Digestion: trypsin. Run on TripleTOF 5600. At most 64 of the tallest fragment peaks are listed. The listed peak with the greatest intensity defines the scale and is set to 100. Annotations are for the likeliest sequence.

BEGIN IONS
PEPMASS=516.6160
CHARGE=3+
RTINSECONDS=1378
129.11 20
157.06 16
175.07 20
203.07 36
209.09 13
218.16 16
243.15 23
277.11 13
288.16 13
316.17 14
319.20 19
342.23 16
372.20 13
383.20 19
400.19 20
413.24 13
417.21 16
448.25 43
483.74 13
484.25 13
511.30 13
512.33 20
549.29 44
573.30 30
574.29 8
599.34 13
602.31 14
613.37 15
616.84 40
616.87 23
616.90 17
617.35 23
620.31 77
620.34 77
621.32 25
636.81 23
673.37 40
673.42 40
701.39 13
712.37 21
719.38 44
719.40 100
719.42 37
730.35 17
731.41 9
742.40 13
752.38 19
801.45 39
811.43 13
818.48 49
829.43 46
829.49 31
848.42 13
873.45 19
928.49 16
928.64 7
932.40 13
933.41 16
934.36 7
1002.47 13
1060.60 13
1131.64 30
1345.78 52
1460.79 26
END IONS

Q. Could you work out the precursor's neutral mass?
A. The calculation (m/z − 1.00728) × 3 returns 1546.826 Da.

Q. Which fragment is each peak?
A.
319.20  y3+ +TAK
448.25  y4+ +E
549.29  y5+ +T
620.34  y6+ +A
719.40  y7+ +V
818.48  y8+ +V
1060.60  y10+ +NK
1131.64  y11+ +A
616.84  y12++ +T
1345.78  y13+ +L
673.37  y13++
1460.79  y14+ +D
203.07  b2+ +SD
417.21  b4+ +LT
730.35  b7+ +ANK
829.43  b8+ +V
928.49  b9+ +V
701.39  b14++
129.11  y1-H2O+
602.31  y6-H2O+
801.45  y8-NH3+
712.37  b7-H2O+
811.43  b8-H2O+
175.07  a2+
288.16  a3+
243.15  int(NK)

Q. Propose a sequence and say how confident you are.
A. SDLTANKVVATETAK - 99%

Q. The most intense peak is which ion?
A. m/z 719.40 is identified as y7+, representing the last 7 residues (VATETAK), charge 1+.

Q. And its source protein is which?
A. GTP-binding protein YPTM2 (YPTM2, Q05737, Zea mays), residues 123 to 137; the same sequence is also encoded elsewhere (other genes: 5).